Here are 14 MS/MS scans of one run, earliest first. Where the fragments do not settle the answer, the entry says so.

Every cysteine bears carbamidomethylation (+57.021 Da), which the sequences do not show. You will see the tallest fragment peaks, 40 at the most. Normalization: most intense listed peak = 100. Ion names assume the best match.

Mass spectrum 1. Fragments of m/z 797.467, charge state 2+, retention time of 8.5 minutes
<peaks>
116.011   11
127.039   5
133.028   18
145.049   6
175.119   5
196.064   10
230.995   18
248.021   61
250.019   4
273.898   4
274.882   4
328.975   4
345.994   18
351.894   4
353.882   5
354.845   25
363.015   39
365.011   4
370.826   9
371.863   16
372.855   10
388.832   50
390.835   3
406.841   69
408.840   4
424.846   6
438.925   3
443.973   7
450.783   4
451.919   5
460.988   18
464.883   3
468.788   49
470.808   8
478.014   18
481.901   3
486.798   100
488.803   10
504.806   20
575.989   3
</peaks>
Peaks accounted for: none
Leading candidate: unassigned

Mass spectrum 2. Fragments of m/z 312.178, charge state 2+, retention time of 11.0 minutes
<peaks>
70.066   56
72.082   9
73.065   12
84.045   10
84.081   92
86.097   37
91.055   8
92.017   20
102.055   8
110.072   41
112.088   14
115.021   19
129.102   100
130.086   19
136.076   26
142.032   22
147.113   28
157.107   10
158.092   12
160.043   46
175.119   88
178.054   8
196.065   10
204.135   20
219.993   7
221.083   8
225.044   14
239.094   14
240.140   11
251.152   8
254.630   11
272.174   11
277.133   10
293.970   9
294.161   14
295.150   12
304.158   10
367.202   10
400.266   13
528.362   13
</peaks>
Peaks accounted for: none
Leading candidate: no confident match

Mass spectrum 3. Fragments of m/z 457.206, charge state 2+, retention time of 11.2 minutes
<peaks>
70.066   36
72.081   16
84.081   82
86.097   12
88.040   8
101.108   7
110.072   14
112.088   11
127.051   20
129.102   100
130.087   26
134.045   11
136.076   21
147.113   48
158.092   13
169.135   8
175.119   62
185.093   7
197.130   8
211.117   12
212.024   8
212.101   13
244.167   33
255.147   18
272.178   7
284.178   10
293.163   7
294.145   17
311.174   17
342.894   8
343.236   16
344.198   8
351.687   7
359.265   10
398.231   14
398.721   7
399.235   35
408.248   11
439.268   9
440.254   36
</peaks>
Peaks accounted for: none
Leading candidate: no peptide assigned

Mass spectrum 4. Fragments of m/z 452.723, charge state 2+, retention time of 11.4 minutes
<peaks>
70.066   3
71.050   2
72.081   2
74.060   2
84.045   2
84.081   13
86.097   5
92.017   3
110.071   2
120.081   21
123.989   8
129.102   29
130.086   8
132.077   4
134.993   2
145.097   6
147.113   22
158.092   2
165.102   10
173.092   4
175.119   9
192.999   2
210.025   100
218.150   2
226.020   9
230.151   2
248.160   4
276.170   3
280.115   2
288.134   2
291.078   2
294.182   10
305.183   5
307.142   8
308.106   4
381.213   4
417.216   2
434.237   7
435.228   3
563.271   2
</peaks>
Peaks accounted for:
- y1, 147.113
- y2, 218.150
- y3, 305.183
- y5, 563.271
- y1-H2O, 129.102
- y1-NH3, 130.086
- immonium V, 72.081
- immonium E-H2O, 84.045
- immonium K-NH3, 84.081
Leading candidate: NQVEESAK
Estimated confidence: tentative, 40%
Competing matches: KEQEENK [doubtful, 20%]
More than one peptide fits the precursor and some of the fragments.

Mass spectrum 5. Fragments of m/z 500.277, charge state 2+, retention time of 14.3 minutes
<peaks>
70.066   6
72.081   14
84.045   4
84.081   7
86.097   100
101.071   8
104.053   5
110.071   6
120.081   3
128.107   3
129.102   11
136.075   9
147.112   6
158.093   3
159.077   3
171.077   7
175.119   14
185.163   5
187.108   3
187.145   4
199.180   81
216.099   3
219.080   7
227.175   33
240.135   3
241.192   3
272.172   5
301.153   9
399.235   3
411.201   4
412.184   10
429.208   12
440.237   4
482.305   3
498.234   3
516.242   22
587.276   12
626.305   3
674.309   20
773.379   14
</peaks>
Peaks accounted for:
- y1, 147.112
- y6, 674.309
- y7, 773.379
- b2, 227.175
- y1-H2O, 129.102
- a2, 199.180
- immonium P, 70.066
- immonium V, 72.081
- immonium K-NH3, 84.081
- immonium L/I, 86.097
Leading candidate: LLVDSNNPK
Estimated confidence: tentative, 40%

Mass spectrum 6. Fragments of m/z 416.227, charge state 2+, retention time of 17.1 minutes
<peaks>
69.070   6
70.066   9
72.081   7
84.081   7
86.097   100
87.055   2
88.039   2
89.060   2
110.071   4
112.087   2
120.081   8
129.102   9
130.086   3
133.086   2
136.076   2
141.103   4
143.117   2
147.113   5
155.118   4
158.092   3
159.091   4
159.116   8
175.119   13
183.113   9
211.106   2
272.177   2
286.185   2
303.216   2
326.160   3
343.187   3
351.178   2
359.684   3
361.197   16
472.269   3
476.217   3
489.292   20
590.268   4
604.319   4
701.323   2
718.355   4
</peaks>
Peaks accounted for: none
Leading candidate: none found

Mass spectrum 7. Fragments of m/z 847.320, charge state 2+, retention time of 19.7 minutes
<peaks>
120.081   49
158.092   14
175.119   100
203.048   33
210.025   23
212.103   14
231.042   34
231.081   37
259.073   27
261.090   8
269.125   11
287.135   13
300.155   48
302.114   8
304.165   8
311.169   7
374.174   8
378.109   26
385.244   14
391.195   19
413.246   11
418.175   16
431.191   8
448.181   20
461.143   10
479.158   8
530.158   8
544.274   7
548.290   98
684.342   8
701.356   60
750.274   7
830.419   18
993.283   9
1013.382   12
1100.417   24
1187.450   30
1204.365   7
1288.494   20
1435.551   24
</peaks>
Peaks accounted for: none
Leading candidate: no peptide assigned

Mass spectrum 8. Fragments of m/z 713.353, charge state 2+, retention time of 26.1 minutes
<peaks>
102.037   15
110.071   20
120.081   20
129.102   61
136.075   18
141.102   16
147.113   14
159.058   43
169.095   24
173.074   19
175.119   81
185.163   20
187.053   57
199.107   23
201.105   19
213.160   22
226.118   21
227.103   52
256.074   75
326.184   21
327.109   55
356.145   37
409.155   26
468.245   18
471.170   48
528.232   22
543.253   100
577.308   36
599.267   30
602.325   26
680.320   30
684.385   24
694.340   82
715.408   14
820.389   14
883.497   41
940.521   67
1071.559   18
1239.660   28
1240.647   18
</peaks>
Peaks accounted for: none
Leading candidate: none found

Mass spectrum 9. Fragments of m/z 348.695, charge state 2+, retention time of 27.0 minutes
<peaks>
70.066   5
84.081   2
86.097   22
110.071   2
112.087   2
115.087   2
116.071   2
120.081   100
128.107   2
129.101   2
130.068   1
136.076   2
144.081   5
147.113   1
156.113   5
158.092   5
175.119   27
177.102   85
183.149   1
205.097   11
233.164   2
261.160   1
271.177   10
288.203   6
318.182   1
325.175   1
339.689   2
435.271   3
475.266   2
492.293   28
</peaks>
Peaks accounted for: none
Leading candidate: unknown

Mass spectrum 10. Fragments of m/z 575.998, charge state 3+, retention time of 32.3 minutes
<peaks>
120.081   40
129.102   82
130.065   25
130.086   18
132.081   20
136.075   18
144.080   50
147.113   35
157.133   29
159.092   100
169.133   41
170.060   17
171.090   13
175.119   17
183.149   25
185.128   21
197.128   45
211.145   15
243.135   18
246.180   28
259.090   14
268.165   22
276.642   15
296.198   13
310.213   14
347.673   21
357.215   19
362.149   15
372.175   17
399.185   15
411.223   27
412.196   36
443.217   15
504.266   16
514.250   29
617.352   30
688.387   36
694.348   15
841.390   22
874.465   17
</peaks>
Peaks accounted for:
- y1, 147.113
- y2, 246.180
- y4, 504.266
- y5, 617.352
- y6, 688.387
- y7, 874.465
- y1-H2O, 129.102
- y1-NH3, 130.086
- y3-H2O, 357.215
- b4-NH3²⁺, 211.145
- internal-PVV, 296.198
- internal-LEE, 372.175
- internal-PVVD, 411.223
- internal-ALEE, 443.217
- immonium W, 159.092
Leading candidate: IKPVVDSLWALEEVK
Estimated confidence: fairly confident, 90%

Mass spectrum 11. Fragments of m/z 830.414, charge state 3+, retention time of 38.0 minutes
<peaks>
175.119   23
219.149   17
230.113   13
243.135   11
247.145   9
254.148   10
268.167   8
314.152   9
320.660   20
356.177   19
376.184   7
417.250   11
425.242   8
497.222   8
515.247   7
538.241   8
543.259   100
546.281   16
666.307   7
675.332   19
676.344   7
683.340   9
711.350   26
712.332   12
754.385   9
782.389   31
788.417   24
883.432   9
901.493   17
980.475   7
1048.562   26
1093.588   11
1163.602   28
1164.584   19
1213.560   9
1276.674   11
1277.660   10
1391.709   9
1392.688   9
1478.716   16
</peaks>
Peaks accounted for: none
Leading candidate: no reliable match

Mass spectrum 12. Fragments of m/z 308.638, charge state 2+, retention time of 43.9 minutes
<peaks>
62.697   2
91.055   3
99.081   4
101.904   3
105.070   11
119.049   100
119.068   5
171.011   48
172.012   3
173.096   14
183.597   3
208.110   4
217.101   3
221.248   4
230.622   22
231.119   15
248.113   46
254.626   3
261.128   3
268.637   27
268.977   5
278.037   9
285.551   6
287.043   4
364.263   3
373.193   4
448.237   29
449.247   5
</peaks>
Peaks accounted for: none
Leading candidate: not identified

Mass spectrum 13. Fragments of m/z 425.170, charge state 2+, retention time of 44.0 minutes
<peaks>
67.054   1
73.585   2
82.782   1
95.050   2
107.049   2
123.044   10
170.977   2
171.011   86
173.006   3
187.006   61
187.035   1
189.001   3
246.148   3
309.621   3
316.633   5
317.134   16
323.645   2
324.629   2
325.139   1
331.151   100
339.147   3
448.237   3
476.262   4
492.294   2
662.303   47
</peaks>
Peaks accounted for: none
Leading candidate: no peptide assigned

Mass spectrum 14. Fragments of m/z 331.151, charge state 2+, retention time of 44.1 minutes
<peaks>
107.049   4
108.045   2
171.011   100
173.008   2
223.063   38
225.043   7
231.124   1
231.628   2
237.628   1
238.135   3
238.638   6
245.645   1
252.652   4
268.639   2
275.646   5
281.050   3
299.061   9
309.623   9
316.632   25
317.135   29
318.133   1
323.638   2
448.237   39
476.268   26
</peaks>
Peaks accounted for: none
Leading candidate: unknown

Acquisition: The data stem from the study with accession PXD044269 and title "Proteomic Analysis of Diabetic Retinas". The sample was obtained from Mus musculus. The study asks how diabetes changes the retinal proteome and O-glycoproteome in mice. Retinas from streptozotocin-induced diabetic and vehicle-treated control mice were taken 12 weeks after injection and analysed by global GeLC-MS/MS proteomics, with a separate O-glycan enriched workflow. Digestion enzyme: trypsin. Fragment spectra were generated by HCD and measured on LTQ Orbitrap Velos.